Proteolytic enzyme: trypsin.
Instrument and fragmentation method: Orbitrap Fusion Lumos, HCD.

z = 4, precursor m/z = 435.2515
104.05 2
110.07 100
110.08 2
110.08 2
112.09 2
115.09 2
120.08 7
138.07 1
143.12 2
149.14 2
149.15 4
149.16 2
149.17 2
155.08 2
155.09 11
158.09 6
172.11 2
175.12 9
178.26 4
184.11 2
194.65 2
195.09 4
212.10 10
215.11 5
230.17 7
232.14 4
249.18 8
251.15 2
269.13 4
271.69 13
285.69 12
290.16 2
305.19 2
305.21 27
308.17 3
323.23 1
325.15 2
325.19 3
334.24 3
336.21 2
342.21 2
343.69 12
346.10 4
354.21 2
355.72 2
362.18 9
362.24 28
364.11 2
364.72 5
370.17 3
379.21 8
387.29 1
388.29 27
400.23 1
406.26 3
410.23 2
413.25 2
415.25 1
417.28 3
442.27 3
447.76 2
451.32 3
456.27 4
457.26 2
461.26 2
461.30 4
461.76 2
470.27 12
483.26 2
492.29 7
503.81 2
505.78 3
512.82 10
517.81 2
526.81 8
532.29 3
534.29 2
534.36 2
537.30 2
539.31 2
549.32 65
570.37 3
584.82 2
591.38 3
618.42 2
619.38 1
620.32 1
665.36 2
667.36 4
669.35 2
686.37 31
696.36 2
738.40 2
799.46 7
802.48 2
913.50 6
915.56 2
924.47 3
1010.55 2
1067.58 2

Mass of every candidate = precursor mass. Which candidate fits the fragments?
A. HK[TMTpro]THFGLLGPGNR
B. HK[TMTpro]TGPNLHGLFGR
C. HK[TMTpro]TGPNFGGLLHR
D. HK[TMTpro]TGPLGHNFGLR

B, that is, HK[TMTpro]TGPNLHGLFGR.

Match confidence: 99%
Fragment assignments:
  110.07 immonium H
  112.09 immonium R-NH3
  120.08 immonium F
  155.08 int(GP)
  158.09 y1-NH3
  175.12 y1
  184.11 int(PN-CO)
  195.09 int(HG)
  212.10 int(PN)
  215.11 y2-NH3
  232.14 y2
  251.15 int(LH)
  269.13 int(GPN)
  285.69 b2++
  305.21 intact tag
  308.17 int(LHG)
  325.19 int(PNL)
  336.21 b3++
  343.69 y6++
  355.72 b4-H2O++
  362.18 y3-NH3
  364.72 b4++
  370.17 int(TGPN)
  379.21 y3
  400.23 y7++
  413.25 b5++
  457.26 y8++
  461.26 b6-H2O++
  461.76 b6-NH3++
  470.27 b6++
  492.29 y4
  505.78 y9++
  517.81 b7-H2O++
  526.81 b7++
  532.29 y5-NH3
  534.29 y10++
  534.36 int(K[TMTpro]T)
  549.32 y5
  570.37 b2
  584.82 y11++
  591.38 int(K[TMTpro]TG)
  669.35 y6-NH3
  686.37 y6
  799.46 y7
  913.50 y8
  1010.55 y9
  1067.58 y10